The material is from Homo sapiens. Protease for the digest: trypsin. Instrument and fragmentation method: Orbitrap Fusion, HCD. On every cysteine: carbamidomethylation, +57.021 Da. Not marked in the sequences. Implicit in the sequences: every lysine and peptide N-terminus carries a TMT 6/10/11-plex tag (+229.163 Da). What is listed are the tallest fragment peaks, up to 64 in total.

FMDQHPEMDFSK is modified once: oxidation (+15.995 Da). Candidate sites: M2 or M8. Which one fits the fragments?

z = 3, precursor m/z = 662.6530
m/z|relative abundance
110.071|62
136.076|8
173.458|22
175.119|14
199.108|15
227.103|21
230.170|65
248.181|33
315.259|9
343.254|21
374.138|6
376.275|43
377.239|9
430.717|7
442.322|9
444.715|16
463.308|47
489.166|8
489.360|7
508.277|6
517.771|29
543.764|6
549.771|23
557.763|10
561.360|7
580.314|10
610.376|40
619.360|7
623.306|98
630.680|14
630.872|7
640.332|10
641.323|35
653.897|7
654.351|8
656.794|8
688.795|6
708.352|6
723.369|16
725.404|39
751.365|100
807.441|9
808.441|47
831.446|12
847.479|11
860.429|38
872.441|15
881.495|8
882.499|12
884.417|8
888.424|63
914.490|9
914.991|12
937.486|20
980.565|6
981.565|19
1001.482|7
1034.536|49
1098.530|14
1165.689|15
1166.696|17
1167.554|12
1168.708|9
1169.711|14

Fits M8, not M2: b3+ at 623.306, b4+ at 751.365 and b5+ at 888.424. Answer: M8 (FMDQHPEM(ox)DFSK).

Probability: 0.99
Peaks accounted for: b4+ at 751.365, b3+ at 623.306, intact tag at 230.170, b5+ at 888.424, imm. H at 110.071, y7-CH4SO+ at 1034.536, y2+ at 463.308, y5-CH4SO+ at 808.441, y1+ at 376.275, y3+ at 610.376, y4+ at 725.404, a5+ at 860.429, p-CH4SO+++ at 641.323, y7-CH4SO++ at 517.771, y7++ at 549.771, internal PE at 227.103, y6-CH4SO+ at 937.486, a4+ at 723.369, b5++ at 444.715, internal PE-CO at 199.108, y5+ at 872.441, y7+ at 1098.530, b7++ at 557.763, b1+ at 377.239, internal PEM(ox)D at 489.166, y6+ at 1001.482, b2+ at 508.277, b9++ at 688.795, internal PEM(ox) at 374.138